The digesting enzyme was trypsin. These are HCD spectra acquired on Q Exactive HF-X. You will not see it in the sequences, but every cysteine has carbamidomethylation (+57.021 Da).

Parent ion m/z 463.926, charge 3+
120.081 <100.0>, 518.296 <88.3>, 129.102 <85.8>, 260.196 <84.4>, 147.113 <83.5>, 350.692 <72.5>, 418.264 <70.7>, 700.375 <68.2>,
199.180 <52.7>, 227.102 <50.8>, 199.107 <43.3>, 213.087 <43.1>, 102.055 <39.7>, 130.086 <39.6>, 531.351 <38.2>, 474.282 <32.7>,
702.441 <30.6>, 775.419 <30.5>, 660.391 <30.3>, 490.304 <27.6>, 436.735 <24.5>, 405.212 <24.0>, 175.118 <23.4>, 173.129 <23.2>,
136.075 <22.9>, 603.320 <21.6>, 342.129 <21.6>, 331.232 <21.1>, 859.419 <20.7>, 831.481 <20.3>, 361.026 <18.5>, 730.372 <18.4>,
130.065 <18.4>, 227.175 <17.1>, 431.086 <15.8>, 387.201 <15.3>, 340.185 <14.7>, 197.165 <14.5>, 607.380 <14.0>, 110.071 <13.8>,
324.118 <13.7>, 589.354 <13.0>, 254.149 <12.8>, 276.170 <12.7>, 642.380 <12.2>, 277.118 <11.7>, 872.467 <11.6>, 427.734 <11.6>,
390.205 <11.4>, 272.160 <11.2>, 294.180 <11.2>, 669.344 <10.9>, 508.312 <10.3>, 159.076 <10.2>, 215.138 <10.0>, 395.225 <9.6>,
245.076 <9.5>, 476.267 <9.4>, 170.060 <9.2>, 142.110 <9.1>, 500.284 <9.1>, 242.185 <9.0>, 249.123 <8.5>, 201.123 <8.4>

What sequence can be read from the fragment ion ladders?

The precursor is at m/z 463.926, its charge is 3+, and its neutral mass is 1388.756 Da.

In the y series, reading runs from the C-terminus and begins at water plus a proton (19.018):
y1 147.113: +128.095 = K
y2 260.196: +113.083 = L/I
y3 331.232: +71.036 = A
y4 418.264: +87.032 = S
y5 531.351: +113.087 = L/I
y6 660.391: +129.040 = E
y7 775.419: +115.028 = D
y8 872.467: +97.048 = P
Beyond the last y ion, up to the whole peptide (MH+): 517.30 = an unassigned stretch

With a proton (1.007) as the starting point, the b ladder from the N-terminus reads:
b2 276.170: +275.163 = a gap that may be F + K (this step gives no order)
b3 405.212: +129.042 = E
b4 518.296: +113.084 = L/I
b6 730.372: +212.076 = a gap that may be D + P (this step gives no order)
b7 859.419: +129.047 = E

Result: (275.163 Da)ELPDELSALK, incomplete where a mass is shown. I and L are not distinguished.

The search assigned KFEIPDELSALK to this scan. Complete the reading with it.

- KF: calculated 275.163, observed 275.163
Total: 1388.755 Da calculated, 1388.756 Da from the precursor.

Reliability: almost certain, 99%
Peaks accounted for: y(1)+ 147.113, y(2)+ 260.196, y(3)+ 331.232, y(4)+ 418.264, y(5)+ 531.351, y(6)+ 660.391, y(7)+ 775.419, y(8)+ 872.467, y(8)++ 436.735, b(2)+ 276.170, b(3)+ 405.212, b(4)+ 518.296, b(6)+ 730.372, b(7)+ 859.419, y(1)-H2O+ 129.102, y(1)-NH3+ 130.086, y(2)-H2O+ 242.185, y(4)-NH3++ 201.123, y(6)-H2O+ 642.380, y(8)-H2O++ 427.734, b(3)-H2O+ 387.201, b(4)-H2O+ 500.284, a(4)+ 490.304, int SA 159.076, int PD 213.087, int DE 245.076, int FE-CO 249.123, int LSA-H2O 254.149, int LSA 272.160, int FE 277.118, int PDE-H2O 324.118, int EIP 340.185, int PDE 342.129, E immonium 102.055, F immonium 120.081